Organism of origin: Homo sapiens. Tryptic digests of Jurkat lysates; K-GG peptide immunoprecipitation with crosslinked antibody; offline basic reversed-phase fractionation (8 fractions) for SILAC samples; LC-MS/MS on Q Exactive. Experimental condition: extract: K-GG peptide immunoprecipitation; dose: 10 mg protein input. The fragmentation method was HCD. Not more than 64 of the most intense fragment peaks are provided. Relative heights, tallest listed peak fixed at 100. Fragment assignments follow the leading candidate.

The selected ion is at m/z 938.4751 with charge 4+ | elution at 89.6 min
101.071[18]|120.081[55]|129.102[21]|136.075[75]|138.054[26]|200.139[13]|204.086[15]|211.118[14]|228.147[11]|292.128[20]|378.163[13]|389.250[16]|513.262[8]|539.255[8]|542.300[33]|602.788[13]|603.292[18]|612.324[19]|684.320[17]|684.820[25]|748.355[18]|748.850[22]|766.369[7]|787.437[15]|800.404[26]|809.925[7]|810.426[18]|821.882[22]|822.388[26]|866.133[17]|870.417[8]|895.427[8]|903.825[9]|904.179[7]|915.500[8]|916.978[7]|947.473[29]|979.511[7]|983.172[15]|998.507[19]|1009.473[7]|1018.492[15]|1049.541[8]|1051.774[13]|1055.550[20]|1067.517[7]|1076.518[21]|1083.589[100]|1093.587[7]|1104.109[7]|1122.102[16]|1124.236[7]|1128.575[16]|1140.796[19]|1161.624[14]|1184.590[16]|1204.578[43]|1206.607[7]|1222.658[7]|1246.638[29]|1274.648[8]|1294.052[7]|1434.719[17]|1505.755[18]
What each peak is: imm Q 101.071; imm F 120.081; imm Y 136.075; b2-NH3 211.118; b2 228.147; internal QY 292.128; internal TFE 378.163; y3 389.250; b5 513.262; y10++ 542.300; b11++ 602.788; b11++ 13C 603.292; b6 612.324; b12++ 684.320; b12++ 13C 684.820; b13++ 748.355; b13++ 13C 748.850; y7 787.437; b8 800.404; y15++ 809.925; b14++ 821.882; b14++ 13C 822.388; y8 915.500; y17++ 916.978; b9 947.473; y18++ 998.507; b10 1076.518; y10 1083.589; y20++ 1128.575; b11 1204.578; y11 1246.638; y13 1434.719; y14 1505.755
What it could be:
1. ARPGMVSTFEQYQFLYDVIASTYPAQNGQVKKN (prob. 99%)
PTMs: none | Theoretical neutral mass: 3749.8512 Da | Precursor error: +5.4 ppm | Matched intensity: 69% | Backbone bonds with an ion: 20 of 32 | Taxon: Homo sapiens